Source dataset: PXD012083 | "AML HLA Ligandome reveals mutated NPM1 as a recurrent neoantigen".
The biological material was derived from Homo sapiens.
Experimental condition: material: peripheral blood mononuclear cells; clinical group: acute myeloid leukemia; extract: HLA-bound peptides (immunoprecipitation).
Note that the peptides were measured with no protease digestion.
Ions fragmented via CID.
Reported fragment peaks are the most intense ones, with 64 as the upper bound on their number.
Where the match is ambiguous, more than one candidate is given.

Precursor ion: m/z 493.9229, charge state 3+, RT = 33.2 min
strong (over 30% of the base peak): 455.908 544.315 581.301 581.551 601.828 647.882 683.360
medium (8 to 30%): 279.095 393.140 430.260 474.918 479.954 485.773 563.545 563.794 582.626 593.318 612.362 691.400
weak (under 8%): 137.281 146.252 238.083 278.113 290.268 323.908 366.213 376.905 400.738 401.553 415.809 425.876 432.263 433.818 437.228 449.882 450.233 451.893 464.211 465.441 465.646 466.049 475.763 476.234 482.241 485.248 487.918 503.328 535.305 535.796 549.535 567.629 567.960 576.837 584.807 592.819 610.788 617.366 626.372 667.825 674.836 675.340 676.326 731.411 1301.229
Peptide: GGYDVEKNNSRIK
Estimated probability: 99%
Elemental formula: C62H102N20O22
Theoretical neutral mass: 1478.7478 Da
Mass error: -0.6 ppm
Matched intensity: 51%
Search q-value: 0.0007
Observed mass: 1478.747 Da
Peak identities:
601.828	y10++
455.908	y11+++
544.315	y9++
683.360	y11++
474.918	y12+++
593.318	y10-NH3++
430.260	y7++
393.140	b4
485.773	y8-H2O++
535.796	y9-NH3++
592.819	y10-H2O++
487.918	parent-H2O+++
535.305	y9-H2O++
503.328	y4
675.340	y11-NH3++ isotope
731.411	y6
617.366	y5
674.836	y11-NH3++
278.113	b3
610.788	b11++
366.213	y6++
401.553	y10+++